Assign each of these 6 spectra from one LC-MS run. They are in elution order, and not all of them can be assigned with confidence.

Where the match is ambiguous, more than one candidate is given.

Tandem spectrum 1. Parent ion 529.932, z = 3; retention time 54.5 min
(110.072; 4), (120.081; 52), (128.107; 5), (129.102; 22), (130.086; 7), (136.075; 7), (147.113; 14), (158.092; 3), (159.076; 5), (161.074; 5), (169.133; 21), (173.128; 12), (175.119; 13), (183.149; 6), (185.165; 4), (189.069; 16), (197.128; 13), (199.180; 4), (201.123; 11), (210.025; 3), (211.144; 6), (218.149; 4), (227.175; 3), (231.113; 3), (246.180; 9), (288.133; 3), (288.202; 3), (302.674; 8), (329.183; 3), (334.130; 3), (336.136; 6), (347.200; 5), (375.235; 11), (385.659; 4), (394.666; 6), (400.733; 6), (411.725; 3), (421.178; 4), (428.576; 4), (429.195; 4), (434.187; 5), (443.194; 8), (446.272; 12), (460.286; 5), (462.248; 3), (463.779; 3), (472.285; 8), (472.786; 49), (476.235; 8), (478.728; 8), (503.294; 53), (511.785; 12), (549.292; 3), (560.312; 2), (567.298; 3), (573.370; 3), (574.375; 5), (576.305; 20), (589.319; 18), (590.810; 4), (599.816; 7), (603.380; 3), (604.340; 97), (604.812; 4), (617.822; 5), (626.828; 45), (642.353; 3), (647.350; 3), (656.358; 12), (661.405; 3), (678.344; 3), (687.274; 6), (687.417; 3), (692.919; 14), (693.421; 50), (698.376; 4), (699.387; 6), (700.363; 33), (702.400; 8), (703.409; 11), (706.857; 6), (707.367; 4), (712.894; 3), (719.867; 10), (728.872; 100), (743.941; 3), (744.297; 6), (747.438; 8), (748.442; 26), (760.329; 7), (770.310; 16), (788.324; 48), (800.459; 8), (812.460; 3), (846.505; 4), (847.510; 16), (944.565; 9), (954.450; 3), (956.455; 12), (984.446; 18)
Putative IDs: {"MGFTEVTPVTGASLR with a sodium ion in place of a proton (+21.982 Da); the site is not settled": "90%"}
Protein match: Double-stranded RNA-specific adenosine deaminase (ADAR, P55265)
Neutral mass: 1586.774 Da
Ion assignments: immonium F 120.081; y1-NH3 158.092; TG internal 159.076; a2 161.074; PV-CO internal 169.133; VT-CO internal 173.128; y1 175.119; b2 189.069; PV internal 197.128; VT internal 201.123; y2 288.202; y6++ 302.674; VTGA internal 329.183; b3 336.136; y3 375.235; y8++ 400.733; y4 446.272; y5 503.294; y11-H2O++ 567.298; y11++ 576.305; y6 604.340; y12-H2O++ 617.822; y12++ 626.828; b6 687.274; y13++ 700.363; y7 703.409; y14-H2O++ 719.867; y14++ 728.872; a7 760.329; b7-H2O 770.310; b7 788.324; y8 800.459; a9 956.455; b9 984.446

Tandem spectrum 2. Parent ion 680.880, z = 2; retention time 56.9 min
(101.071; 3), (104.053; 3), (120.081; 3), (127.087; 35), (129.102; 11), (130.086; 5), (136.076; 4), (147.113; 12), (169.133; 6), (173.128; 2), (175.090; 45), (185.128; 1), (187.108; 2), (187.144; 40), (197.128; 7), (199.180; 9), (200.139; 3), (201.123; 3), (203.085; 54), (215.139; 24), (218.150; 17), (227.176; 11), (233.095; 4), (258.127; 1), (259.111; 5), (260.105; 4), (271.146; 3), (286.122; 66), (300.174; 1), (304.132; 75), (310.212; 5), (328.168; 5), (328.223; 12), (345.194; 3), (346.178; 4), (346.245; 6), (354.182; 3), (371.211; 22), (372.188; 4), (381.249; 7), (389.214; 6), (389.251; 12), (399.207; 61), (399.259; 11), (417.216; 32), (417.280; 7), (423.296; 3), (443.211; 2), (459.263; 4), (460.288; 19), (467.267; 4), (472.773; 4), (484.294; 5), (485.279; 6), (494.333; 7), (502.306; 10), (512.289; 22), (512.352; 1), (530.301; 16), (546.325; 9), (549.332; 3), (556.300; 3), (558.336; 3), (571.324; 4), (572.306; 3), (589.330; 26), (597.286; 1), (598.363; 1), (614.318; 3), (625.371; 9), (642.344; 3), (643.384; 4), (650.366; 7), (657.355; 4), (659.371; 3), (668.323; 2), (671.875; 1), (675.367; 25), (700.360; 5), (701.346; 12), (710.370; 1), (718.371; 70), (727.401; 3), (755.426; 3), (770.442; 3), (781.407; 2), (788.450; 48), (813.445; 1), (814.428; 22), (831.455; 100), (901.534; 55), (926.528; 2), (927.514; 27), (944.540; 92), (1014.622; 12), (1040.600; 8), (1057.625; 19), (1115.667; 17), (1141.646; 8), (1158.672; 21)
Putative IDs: {"AMTILLEEAK(carb)AK": "90%"}
Protein match: Double-stranded RNA-specific adenosine deaminase (ADAR, P55265)
Neutral mass: 1359.745 Da
Ion assignments: immonium M 104.053; y1-H2O 129.102; y1-NH3 130.086; y1 147.113; a2 175.090; TI-CO internal 187.144; TI-H2O internal 197.128; IL-CO internal 199.180; y2-H2O 200.139; y2-NH3 201.123; b2 203.085; TI internal 215.139; y2 218.150; IL internal 227.176; MT internal 233.095; b3-H2O 286.122; b3 304.132; TIL-H2O internal 310.212; MTI-H2O internal 328.168; TIL internal 328.223; MTI internal 346.178; EAK(carb) internal 372.188; y3 389.251; b4-H2O 399.207; b4 417.216; LEEA internal 443.211; MTIL internal 459.263; y4 460.288; y8++ 472.773; a5 502.306; b5-H2O 512.289; b5 530.301; y5-H2O 571.324; b10++ 572.306; y5 589.330; b6-H2O 625.371; b6 643.384; p-H2O++ 671.875; y6-H2O 700.360; y6-NH3 701.346; y6 718.371; y7-H2O 813.445; y7-NH3 814.428; y7 831.455; y8-H2O 926.528; y8-NH3 927.514; y8 944.540; y9-NH3 1040.600; y9 1057.625; y10-NH3 1141.646; y10 1158.672

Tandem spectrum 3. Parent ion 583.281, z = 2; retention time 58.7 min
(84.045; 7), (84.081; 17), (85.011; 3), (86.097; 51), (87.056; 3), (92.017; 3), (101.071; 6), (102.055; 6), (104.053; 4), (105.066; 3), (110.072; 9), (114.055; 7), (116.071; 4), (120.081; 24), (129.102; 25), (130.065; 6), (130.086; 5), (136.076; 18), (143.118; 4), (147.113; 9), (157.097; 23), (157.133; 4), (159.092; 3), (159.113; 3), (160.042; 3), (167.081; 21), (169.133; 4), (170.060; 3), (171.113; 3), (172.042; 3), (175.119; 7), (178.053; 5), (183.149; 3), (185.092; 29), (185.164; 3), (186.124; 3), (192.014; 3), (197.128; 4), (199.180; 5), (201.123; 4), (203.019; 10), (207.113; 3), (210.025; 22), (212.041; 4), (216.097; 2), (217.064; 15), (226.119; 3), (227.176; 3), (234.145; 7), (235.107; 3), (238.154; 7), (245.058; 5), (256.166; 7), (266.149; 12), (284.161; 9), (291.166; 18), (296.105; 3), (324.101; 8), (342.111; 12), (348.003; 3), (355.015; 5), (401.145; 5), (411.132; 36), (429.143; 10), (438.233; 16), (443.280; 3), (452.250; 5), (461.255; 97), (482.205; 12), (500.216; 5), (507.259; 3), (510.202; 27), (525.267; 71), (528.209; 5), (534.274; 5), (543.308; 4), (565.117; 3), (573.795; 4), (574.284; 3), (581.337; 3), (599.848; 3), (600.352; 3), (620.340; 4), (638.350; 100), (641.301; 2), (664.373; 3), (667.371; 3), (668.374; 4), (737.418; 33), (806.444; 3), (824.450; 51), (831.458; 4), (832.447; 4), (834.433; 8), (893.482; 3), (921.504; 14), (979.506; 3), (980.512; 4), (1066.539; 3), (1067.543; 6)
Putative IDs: {"C(pyrocam)TPSVISFGSK": "75%"}
Neutral mass: 1164.547 Da
Ion assignments: immonium K-NH3 84.081; immonium L/I 86.097; immonium F 120.081; y1-H2O 129.102; y1-NH3 130.086; y1 147.113; PS-CO internal 157.097; PS-H2O internal 167.081; PS internal 185.092; IS internal 201.123; SF-CO internal 207.113; a2 217.064; y2 234.145; SF internal 235.107; b2 245.058; PSV-H2O internal 266.149; PSV internal 284.161; y3 291.166; b3-H2O 324.101; b3 342.111; b4-H2O 411.132; b4 429.143; y4 438.233; y9-H2O++ 452.250; y9++ 461.255; a5 500.216; y5-H2O 507.259; b5-H2O 510.202; y5 525.267; b5 528.209; y6-H2O 620.340; y6 638.350; b6 641.301; y7 737.418; y8-H2O 806.444; y8 824.450; y9 921.504

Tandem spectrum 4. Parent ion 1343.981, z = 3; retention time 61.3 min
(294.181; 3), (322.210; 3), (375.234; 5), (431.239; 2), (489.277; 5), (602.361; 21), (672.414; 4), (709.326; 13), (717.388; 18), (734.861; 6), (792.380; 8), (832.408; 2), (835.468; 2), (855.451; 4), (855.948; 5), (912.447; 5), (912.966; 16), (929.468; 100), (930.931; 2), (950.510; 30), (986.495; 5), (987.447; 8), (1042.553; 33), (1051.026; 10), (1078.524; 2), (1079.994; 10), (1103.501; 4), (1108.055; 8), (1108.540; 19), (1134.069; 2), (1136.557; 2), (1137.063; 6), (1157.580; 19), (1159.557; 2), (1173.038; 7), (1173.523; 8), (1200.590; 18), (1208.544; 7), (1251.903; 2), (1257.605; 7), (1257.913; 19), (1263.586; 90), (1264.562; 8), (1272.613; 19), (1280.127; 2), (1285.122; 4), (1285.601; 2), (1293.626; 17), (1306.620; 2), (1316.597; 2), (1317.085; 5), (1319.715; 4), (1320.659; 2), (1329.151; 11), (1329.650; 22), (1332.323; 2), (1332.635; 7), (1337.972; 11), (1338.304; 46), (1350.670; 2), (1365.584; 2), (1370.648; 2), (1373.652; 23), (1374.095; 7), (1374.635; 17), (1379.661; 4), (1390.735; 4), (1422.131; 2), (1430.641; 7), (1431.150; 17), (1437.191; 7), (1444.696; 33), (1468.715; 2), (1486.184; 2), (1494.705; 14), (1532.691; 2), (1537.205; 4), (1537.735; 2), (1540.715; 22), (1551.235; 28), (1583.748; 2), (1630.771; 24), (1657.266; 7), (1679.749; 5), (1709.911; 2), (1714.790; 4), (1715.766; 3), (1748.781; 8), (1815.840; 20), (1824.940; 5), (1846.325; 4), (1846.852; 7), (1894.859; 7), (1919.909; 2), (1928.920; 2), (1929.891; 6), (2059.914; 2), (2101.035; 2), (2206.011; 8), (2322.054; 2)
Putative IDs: {"LKPPVHYN(deam)GPSKAGYVDFENGQWATDDIPDDLNSIR": "98%"}
Protein match: Double-stranded RNA-specific adenosine deaminase (ADAR, P55265)
Neutral mass: 4028.921 Da
Ion assignments: PPV internal 294.181; b3-NH3 322.210; y3 375.234; PPVH internal 431.239; y4 489.277; y5 602.361; b6 672.414; PPVHYN(deam) internal 709.326; y6 717.388; y7 832.408; b7 835.468; b16++ 855.451; b16++ isotope 855.948; y8-NH3 912.447; b17++ 912.966; y8 929.468; b8 950.510; b18++ 986.495; y9 1042.553; b19++ 1051.026; y19++ 1103.501; b20++ 1108.055; b21++ 1136.557; y10 1157.580; b22++ 1200.590; y34+++ 1263.586; y11 1272.613; b23-NH3++ 1285.122; b23++ 1293.626; b12 1319.715; b24++ 1329.151; b24++ isotope 1329.650; p-H2O+++ 1337.972; p-NH3+++ 1338.304; b25-H2O++ 1370.648; y12 1373.652; b25++ 1379.661; b13 1390.735; b26++ 1437.191; y13 1444.696; b27-NH3++ 1486.184; b27++ 1494.705; y28++ 1540.715; b28++ 1551.235; y14 1630.771; b30++ 1657.266; y30++ 1679.749; b16 1709.911; b31++ 1714.790; y16 1815.840; b17 1824.940; y33++ 1846.325; y34++ 1894.859; b35-NH3++ 1919.909; y17 1929.891; b19 2101.035; y19 2206.011

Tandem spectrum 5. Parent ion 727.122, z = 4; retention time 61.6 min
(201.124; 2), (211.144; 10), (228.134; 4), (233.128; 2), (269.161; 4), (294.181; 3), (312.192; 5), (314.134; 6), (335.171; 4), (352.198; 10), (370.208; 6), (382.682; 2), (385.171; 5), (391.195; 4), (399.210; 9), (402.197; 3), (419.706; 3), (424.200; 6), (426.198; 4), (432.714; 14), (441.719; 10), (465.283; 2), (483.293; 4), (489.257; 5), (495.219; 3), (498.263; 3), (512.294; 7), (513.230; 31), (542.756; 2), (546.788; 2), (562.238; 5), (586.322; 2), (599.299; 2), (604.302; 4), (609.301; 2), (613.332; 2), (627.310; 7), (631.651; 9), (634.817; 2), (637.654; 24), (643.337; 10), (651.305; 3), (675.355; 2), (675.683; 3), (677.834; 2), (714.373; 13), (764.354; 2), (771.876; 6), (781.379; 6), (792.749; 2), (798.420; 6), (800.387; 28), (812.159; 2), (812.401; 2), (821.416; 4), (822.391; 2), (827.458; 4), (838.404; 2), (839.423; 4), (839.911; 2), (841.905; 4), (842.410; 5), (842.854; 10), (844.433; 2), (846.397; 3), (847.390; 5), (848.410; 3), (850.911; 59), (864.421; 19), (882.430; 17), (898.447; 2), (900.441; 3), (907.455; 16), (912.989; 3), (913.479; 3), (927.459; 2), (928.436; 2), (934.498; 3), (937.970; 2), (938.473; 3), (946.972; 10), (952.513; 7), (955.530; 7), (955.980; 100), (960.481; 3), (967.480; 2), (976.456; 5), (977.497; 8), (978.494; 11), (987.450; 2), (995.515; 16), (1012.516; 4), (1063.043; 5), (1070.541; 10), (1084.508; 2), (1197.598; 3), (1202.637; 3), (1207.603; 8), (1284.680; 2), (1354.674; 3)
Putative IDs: {"SPEAQPK(carb)TLPLTGSTFHDQIAMLSHR": "80%"}
Neutral mass: 2904.459 Da
Ion assignments: LS internal 201.124; LP internal 211.144; PK(carb) internal 269.161; TLP-H2O internal 294.181; TLP internal 312.192; b3 314.134; PK(carb)T-H2O internal 352.198; PK(carb)T internal 370.208; b7-NH3++ 382.682; b4 385.171; b7++ 391.195; y3 399.210; PEAQ internal 426.198; b8-H2O++ 432.714; b8++ 441.719; PK(carb)TL internal 483.293; b9-H2O++ 489.257; b5-H2O 495.219; b9++ 498.263; y4 512.294; b5 513.230; b10++ 546.788; y10++ 604.302; y17+++ 637.654; y5 643.337; y18+++ 675.355; y11++ 677.834; y6 714.373; b7-NH3 764.354; y13++ 771.876; b7 781.379; y21+++ 798.420; y14++ 800.387; y7 827.458; y15-H2O++ 841.905; y15-H2O++ isotope 842.410; y15++ 850.911; b8-H2O 864.421; b8 882.430; y16-H2O++ 898.447; y16++ 907.455; y17-H2O++ 946.972; y17++ 955.980; b9-H2O 977.497; b9-NH3 978.494; b9 995.515; y18++ 1012.516; y19++ 1063.043; y9 1070.541; b22++ 1197.598; y10 1207.603; y11 1354.674

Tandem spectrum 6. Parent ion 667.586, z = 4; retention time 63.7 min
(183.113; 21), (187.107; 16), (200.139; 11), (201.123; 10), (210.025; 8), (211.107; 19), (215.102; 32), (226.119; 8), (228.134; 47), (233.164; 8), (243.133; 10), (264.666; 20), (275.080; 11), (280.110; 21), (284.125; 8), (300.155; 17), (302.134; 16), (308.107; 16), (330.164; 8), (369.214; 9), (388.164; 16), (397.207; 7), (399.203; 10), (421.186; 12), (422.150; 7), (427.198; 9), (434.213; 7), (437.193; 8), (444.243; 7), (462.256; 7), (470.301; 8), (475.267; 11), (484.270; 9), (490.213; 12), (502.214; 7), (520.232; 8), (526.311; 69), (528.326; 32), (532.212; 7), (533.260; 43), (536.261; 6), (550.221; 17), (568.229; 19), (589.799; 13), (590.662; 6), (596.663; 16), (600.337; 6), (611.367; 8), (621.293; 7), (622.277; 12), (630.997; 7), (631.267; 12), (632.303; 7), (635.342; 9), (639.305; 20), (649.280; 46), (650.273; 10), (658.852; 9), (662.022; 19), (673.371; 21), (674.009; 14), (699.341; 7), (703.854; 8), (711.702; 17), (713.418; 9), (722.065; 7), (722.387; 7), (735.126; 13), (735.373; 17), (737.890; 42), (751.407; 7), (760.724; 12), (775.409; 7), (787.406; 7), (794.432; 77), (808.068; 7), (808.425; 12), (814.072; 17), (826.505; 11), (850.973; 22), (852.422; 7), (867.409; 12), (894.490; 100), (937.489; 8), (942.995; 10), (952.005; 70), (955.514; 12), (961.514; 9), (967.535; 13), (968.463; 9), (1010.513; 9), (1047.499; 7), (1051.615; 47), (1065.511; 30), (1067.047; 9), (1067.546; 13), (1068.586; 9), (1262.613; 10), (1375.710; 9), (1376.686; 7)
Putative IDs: {"LNC(cam)FLEQDLKLDIPTGTT(ph)PQRK": "90%", "LNC(cam)FLEQDLKLDIPTGT(ph)TPQRK": "10%"}
Protein match: Kinesin-like protein KIF11 (KIF11, P52732)
Neutral mass: 2666.315 Da
Ion assignments (first sequence): a2 200.139; b2-NH3 211.107; b2 228.134; y4++ 264.666; IPTG internal 369.214; b3 388.164; NC(cam)F internal 422.150; y7++ 434.213; DLKL internal 470.301; y9-H3PO4++ 484.270; y4 528.326; y9++ 533.260; y10++ 589.799; y5-H3PO4 611.367; y16+++ 630.997; y17+++ 674.009; y12++ 703.854; y18+++ 711.702; y19+++ 760.724; y20+++ 814.072; y7 867.409; y16-NH3++ 937.489; y17-H3PO4++ 961.514; y9-H3PO4 967.535; y8 968.463; y17++ 1010.513; y9-H2O 1047.499; y9 1065.511; y18++ 1067.047; y18++ isotope 1067.546

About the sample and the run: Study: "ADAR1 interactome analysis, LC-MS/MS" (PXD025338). Source organism: Homo sapiens. Conditions of this sample: strain: HEK-293T; material: cells. The peptides come from proteins digested with trypsin. These are HCD spectra acquired on Q Exactive.